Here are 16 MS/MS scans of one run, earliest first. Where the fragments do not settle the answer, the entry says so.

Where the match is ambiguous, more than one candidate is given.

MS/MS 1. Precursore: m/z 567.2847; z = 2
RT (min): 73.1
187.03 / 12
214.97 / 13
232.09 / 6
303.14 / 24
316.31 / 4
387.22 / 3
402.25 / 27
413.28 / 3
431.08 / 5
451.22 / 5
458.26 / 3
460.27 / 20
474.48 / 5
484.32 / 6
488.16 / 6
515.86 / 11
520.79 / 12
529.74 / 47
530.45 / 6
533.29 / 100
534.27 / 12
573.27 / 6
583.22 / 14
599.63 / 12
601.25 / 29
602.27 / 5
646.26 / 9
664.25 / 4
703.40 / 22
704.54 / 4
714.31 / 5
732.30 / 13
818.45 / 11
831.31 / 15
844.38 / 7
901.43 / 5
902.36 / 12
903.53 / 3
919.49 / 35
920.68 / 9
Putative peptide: DVTDGIMVARG
Estimated confidence: 99%
Precursor error: +0.2 ppm | Taxon: Schizosaccharomyces pombe | Measured neutral mass: 1132.555 Da
Ion assignments: 187.03 -> a2; 214.97 -> b2; 232.09 -> y2; 303.14 -> y3; 316.31 -> b3; 402.25 -> y4; 413.28 -> b4-18; 431.08 -> b4; 451.22 -> y9-18^2+; 460.27 -> y9^2+ or a5; 488.16 -> b5; 529.74 -> b10^2+; 533.29 -> y5; 534.27 -> y5 isotope; 573.27 -> a6; 583.22 -> b6-18; 601.25 -> b6; 602.27 -> b6 isotope; 646.26 -> y6; 703.40 -> y7; 704.54 -> y7 isotope; 714.31 -> b7-18; 732.30 -> b7; 818.45 -> y8; 831.31 -> b8; 901.43 -> y9-18; 902.36 -> b9; 903.53 -> b9 isotope; 919.49 -> y9; 920.68 -> y9 isotope

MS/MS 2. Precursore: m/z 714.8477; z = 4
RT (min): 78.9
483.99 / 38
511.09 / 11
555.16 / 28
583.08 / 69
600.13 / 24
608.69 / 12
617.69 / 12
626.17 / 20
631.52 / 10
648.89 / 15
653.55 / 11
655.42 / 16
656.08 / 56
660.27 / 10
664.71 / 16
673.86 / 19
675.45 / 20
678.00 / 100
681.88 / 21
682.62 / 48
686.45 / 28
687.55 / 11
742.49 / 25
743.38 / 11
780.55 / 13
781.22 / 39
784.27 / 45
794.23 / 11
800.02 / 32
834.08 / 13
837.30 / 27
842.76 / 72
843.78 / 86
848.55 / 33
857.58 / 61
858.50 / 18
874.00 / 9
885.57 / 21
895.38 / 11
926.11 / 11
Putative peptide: DAVTRRSLGYAYVNFHNMEDGEKAL
Estimated confidence: 90%
Precursor error: -1.5 ppm | Taxon: Schizosaccharomyces pombe | Measured neutral mass: 2855.362 Da
Ion assignments: 653.55 -> y17^3+; 784.27 -> b14^2+; 800.02 -> b21^3+; 834.08 -> y14^2+; 842.76 -> b22^3+; 857.58 -> b15^2+; 926.11 -> b16^2+

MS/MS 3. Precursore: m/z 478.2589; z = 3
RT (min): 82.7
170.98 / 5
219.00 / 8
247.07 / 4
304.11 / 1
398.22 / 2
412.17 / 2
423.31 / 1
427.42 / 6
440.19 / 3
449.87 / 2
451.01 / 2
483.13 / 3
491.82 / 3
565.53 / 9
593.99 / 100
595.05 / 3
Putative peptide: DMGFEPQIRKIV
Estimated confidence: 90%
Precursor error: +0.3 ppm | Taxon: Schizosaccharomyces pombe | Measured neutral mass: 1431.755 Da
Ion assignments: 219.00 -> a2; 247.07 -> b2; 304.11 -> b3; 427.42 -> y7^2+; 440.19 -> y11^3+; 491.82 -> y8^2+; 565.53 -> y9^2+; 593.99 -> y10^2+

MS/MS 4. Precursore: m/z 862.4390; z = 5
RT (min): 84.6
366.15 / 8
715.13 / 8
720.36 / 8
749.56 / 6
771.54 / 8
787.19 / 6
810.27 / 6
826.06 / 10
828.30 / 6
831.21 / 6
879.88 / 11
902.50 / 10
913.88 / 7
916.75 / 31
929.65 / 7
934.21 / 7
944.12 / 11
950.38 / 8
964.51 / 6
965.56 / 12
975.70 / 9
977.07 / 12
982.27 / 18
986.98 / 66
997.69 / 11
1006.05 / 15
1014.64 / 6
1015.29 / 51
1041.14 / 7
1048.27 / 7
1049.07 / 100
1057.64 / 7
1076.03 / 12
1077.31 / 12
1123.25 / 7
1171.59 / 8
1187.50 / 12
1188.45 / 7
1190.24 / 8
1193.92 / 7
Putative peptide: DHISAAGPWLKYRGHLQNISNNYMIGAINAENGEANKLK
Estimated confidence: 90%
Precursor error: -1.7 ppm | Taxon: Schizosaccharomyces pombe | Measured neutral mass: 4307.159 Da
Ion assignments: 366.15 -> b3; 715.13 -> y14^2+; 720.36 -> b19^3+; 771.54 -> y15^2+; 879.88 -> b23^3+; 975.70 -> y18^2+; 1076.03 -> y20^2+; 1123.25 -> b20^2+; 1171.59 -> b21-17^2+ or b21-18^2+; 1187.50 -> y11 or y31^3+

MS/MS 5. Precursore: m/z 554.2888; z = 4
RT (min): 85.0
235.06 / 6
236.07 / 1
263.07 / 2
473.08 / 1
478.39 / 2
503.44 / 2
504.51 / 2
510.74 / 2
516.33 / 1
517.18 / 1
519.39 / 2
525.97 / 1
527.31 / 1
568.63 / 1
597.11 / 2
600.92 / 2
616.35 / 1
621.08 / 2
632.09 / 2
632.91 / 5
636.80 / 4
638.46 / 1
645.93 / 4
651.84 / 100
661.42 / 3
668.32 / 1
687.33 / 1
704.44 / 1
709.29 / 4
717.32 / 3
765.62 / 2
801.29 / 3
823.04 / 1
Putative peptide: DFGGGHPDPNLTYAKSLVARV
Estimated confidence: 80%
Could also be: QNGEPALKSEIVM[+15.9949]PVLLDSTG, probability 5%
Measured neutral mass: 2213.126 Da
Ion assignments, assuming the first: 235.06 -> a2; 263.07 -> b2; 651.84 -> y19^3+

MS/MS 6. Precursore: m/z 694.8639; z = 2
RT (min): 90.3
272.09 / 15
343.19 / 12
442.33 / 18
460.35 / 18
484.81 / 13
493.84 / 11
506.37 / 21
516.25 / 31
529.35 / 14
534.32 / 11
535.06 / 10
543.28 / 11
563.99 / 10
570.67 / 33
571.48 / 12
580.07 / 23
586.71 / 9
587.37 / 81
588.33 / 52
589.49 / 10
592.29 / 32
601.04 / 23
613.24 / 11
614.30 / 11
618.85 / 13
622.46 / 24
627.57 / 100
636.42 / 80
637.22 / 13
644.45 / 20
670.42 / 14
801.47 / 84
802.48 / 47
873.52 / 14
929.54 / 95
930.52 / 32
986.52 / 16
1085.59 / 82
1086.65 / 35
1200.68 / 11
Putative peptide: DRMLATLQGVDAV
Estimated confidence: 99%
Precursor error: +0.2 ppm | Taxon: Schizosaccharomyces pombe | Measured neutral mass: 1387.713 Da
Ion assignments: 272.09 -> b2; 442.33 -> y5-18; 460.35 -> y5; 493.84 -> b9^2+; 516.25 -> b4; 543.28 -> b10^2+; 587.37 -> b5; 588.33 -> y6; 589.49 -> y6 isotope; 601.04 -> b11^2+; 636.42 -> b12^2+; 670.42 -> b6-18; 801.47 -> b7; 802.48 -> y8; 873.52 -> y9; 929.54 -> b8; 930.52 -> b8 isotope; 986.52 -> b9 or y10; 1085.59 -> b10; 1086.65 -> b10 isotope; 1200.68 -> b11

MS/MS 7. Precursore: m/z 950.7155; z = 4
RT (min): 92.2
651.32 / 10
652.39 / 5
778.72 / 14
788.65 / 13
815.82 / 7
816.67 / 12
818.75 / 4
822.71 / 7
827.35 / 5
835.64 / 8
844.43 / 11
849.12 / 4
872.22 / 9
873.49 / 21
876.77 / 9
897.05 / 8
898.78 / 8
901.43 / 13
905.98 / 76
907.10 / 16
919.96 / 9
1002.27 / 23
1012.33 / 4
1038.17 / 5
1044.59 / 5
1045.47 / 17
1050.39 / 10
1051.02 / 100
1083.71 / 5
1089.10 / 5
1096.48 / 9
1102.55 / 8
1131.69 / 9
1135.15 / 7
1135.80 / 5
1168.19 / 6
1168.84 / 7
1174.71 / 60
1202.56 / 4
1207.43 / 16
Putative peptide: DIAKETARQLGMGTNIYNAERLGLTGGGNM[+15.9949]PGSEVY
Estimated confidence: 50%
Could also be: DIAKETARQLGM[+15.9949]GTNIYNAERLGLTGGGNMPGSEVY, probability 10%
Measured neutral mass: 3798.833 Da
Ion assignments, assuming the first: 651.32 -> y6; 652.39 -> y6 isotope; 778.72 -> b21^3+; 1051.02 -> y20^2+; 1089.10 -> b20^2+

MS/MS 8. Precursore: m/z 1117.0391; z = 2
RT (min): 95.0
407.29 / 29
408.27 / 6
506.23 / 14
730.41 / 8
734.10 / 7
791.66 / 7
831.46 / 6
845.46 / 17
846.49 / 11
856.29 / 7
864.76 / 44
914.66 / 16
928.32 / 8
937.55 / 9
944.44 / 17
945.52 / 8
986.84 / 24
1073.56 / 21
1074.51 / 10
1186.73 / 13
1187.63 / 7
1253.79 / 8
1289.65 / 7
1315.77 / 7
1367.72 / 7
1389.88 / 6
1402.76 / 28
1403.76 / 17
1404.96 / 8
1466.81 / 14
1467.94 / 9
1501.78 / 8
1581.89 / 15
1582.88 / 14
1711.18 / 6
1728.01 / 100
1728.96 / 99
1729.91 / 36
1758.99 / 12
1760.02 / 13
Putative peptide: DQYVPEVSELEVDRVNVDQ
Estimated confidence: 99%
Precursor error: +4.0 ppm | Taxon: Schizosaccharomyces pombe | Measured neutral mass: 2232.064 Da
Ion assignments: 407.29 -> b3; 408.27 -> b3 isotope; 506.23 -> b4; 730.41 -> y6; 831.46 -> b7; 845.46 -> y7; 846.49 -> y7 isotope; 864.76 -> y15^2+; 944.44 -> y8; 945.52 -> y8 isotope; 986.84 -> b17^2+ or y17-18^2+; 1073.56 -> y9; 1074.51 -> y9 isotope; 1186.73 -> y10; 1187.63 -> y10 isotope; 1289.65 -> b11; 1315.77 -> y11; 1402.76 -> y12; 1403.76 -> y12 isotope; 1501.78 -> y13; 1728.01 -> y15; 1728.96 -> y15 isotope; 1758.99 -> b15; 1760.02 -> b15 isotope

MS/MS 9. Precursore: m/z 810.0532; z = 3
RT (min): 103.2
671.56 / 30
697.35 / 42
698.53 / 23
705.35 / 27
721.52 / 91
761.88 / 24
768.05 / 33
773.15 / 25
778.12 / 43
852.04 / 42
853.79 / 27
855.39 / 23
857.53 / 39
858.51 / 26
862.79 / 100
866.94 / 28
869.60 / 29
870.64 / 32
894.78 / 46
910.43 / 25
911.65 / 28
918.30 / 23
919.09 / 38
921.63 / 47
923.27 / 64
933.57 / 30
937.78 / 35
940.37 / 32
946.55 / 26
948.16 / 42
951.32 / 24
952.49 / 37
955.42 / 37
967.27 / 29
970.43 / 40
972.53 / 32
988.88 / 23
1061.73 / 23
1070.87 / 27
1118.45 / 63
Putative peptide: DSGFEHPSEVQQVC[+57.0215]IPQSILGT
Estimated confidence: 60%
Measured neutral mass: 2427.138 Da
Ion assignments: 671.56 -> b12^2+; 857.53 -> b15^2+ or b8

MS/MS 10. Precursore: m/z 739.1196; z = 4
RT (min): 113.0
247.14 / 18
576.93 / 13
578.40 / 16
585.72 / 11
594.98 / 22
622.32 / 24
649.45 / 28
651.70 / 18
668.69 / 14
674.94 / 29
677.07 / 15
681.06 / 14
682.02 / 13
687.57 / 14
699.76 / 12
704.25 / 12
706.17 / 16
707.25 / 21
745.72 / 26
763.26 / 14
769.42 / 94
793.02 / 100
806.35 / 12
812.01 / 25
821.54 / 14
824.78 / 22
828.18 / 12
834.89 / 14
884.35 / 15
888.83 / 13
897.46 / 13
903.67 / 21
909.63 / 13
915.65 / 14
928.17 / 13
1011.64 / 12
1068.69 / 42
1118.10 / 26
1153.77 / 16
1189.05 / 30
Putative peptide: DGTTTATVLTRAIFSETVRNVAAGC[+57.0215]NPM
Estimated confidence: 90%
Precursor error: +2.0 ppm | Taxon: Schizosaccharomyces pombe | Measured neutral mass: 2952.449 Da
Ion assignments: 247.14 -> y2; 578.40 -> y5; 594.98 -> b12^2+ or y11^2+; 649.45 -> y6; 651.70 -> b13^2+; 769.42 -> b22^3+; 793.02 -> b23^3+; 915.65 -> y9-18; 928.17 -> y26^3+; 1189.05 -> b23^2+

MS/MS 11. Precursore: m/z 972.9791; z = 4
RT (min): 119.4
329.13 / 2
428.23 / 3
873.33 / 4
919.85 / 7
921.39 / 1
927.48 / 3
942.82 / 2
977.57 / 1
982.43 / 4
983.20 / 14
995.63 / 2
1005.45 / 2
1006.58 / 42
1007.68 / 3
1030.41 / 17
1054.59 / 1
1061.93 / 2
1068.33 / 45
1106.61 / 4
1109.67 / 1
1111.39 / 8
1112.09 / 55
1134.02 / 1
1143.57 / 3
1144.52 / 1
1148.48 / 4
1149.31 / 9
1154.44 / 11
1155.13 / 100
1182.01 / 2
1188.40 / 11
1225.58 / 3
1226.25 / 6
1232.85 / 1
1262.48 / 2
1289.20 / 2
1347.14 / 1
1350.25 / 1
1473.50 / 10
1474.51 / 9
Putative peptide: DVNVEMNAAPGVDLTQLLNNMRSQYEQLAEQNRK
Estimated confidence: 90%
Precursor error: -0.5 ppm | Taxon: Homo sapiens | Measured neutral mass: 3887.887 Da
Ion assignments: 329.13 -> b3; 428.23 -> b4; 873.33 -> b8; 927.48 -> b9-17; 1006.58 -> y26^3+; 1068.33 -> y28^3+; 1225.58 -> y32^3+; 1473.50 -> y25^2+

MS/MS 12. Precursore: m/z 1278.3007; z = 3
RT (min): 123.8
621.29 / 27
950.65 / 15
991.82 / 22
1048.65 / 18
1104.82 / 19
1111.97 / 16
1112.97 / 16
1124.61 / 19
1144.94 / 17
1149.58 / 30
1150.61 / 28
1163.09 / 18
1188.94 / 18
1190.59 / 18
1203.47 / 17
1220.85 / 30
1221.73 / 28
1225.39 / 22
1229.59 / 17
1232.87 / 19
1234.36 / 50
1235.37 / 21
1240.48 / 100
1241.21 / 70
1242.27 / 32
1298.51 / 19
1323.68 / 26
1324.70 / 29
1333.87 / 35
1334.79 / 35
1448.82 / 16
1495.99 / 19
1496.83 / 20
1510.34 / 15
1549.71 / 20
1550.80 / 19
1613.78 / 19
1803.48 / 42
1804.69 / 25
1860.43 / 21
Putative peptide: DIKEKLC[+57.0215]YVALDFEQELQTAAQSSSLEKSYELP
Estimated confidence: 90%
Precursor error: +1.0 ppm | Taxon: Schizosaccharomyces pombe | Measured neutral mass: 3831.880 Da
Ion assignments: 991.82 -> b16^2+; 1111.97 -> b18^2+; 1149.58 -> b9; 1150.61 -> b9 isotope; 1220.85 -> b10; 1221.73 -> b10 isotope; 1333.87 -> b11; 1448.82 -> b12; 1549.71 -> b27^2+; 1613.78 -> b28^2+

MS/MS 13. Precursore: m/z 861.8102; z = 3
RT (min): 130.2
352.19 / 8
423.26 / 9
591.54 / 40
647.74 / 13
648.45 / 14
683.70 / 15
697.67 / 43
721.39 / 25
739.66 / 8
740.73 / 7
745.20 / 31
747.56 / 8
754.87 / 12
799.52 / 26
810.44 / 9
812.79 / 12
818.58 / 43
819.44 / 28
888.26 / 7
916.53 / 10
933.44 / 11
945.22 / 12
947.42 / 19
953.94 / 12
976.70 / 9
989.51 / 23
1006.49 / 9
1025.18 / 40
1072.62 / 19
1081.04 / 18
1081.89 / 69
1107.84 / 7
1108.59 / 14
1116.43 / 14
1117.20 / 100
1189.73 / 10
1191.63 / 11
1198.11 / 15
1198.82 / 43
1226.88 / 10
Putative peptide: DAGTIAGLNVIRIVNEPTAAAIAYGL
Estimated confidence: 99%
Precursor error: +0.8 ppm | Taxon: Schizosaccharomyces pombe | Measured neutral mass: 2582.409 Da
Ion assignments: 352.19 -> y3; 423.26 -> y4; 591.54 -> b12^2+; 647.74 -> b13^2+; 697.67 -> b14^2+; 754.87 -> b15^2+; 810.44 -> b16-17^2+ or b16-18^2+; 947.42 -> y10; 953.94 -> b19^2+; 989.51 -> b20^2+; 1081.04 -> b22^2+; 1107.84 -> b23-18^2+; 1116.43 -> b23^2+; 1198.11 -> b24^2+; 1226.88 -> b25^2+

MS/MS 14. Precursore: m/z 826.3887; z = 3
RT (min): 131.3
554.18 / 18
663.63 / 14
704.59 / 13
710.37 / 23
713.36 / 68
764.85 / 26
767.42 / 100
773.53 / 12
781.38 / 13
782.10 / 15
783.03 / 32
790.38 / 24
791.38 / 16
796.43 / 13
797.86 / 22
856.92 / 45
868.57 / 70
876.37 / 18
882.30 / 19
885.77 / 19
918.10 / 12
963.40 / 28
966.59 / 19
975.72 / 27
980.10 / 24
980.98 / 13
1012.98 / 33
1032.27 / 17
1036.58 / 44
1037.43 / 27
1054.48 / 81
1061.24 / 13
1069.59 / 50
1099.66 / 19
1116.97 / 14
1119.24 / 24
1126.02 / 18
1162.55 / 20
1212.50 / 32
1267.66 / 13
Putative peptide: DPPAPETMMRALEELNYLNC[+57.0215]L
Estimated confidence: 90%
Precursor error: +0.2 ppm | Taxon: Schizosaccharomyces pombe | Measured neutral mass: 2476.144 Da
Ion assignments: 796.43 -> y6; 885.77 -> y14^2+; 980.10 -> b17^2+; 1036.58 -> b18^2+

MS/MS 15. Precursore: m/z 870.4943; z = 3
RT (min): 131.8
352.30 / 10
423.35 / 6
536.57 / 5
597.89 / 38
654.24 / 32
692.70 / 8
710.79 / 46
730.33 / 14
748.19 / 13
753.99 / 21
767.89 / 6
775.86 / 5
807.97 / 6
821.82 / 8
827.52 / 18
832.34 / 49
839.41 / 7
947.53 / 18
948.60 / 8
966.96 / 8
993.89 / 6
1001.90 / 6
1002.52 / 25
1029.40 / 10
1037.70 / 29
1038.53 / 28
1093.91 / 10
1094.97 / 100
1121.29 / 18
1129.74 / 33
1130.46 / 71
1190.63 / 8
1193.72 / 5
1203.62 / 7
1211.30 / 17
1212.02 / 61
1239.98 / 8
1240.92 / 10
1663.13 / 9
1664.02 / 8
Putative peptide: DAGLIAGLNVLRIINEPTAAAIAYGL
Estimated confidence: 99%
Precursor error: +0.9 ppm | Measured neutral mass: 2608.461 Da
Ion assignments: 352.30 -> y3; 423.35 -> y4; 536.57 -> y5; 654.24 -> b13^2+; 710.79 -> b14^2+; 767.89 -> b15^2+; 832.34 -> b16^2+; 947.53 -> y10; 948.60 -> y10 isotope; 966.96 -> b19^2+; 1002.52 -> b20^2+; 1037.70 -> b11 or b21^2+; 1129.74 -> b23^2+; 1190.63 -> y12; 1193.72 -> b12; 1211.30 -> b24^2+; 1239.98 -> b25^2+; 1663.13 -> b16; 1664.02 -> b16 isotope

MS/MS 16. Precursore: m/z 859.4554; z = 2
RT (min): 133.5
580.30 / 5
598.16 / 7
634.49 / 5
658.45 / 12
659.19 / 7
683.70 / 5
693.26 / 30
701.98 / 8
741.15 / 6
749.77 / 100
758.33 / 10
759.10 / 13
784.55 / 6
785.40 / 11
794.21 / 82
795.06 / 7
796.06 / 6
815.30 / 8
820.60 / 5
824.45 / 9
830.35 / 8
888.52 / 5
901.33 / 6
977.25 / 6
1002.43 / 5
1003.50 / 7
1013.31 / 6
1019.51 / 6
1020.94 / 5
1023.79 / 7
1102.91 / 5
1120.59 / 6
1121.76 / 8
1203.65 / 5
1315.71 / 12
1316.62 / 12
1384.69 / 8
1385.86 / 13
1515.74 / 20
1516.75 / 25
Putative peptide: DGPSAGITMATSLLSLAL
Estimated confidence: 90%
Precursor error: -0.3 ppm | Taxon: Schizosaccharomyces pombe | Measured neutral mass: 1716.896 Da
Ion assignments: 580.30 -> b7-18; 598.16 -> b7; 830.35 -> b9; 888.52 -> y9; 901.33 -> b10; 1002.43 -> b11; 1019.51 -> y10; 1120.59 -> y11; 1315.71 -> b14; 1316.62 -> b14 isotope; 1384.69 -> b15-18; 1515.74 -> b16

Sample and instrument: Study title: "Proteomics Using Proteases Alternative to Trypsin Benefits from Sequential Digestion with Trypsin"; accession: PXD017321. The sample was sourced from Schizosaccharomyces pombe OY26. The study compares proteases alternative to trypsin (elastase, AspN, GluC, chymotrypsin, proteinase K), alone or in sequential digestion with trypsin, for protein identification and sequence coverage in fission yeast whole cell lysates. The runs deposited here are replicate digests of one lysate with AspN or GluC. Sample details: strain: oy26; material: whole cell lysate; extract: in-gel digest with AspN. Proteins were subjected to digestion with Asp-N. The peptide ions were fragmented by CID; the mass spectrometer was LTQ Orbitrap Elite. Expect fragment mass errors of up to 0.5 m/z.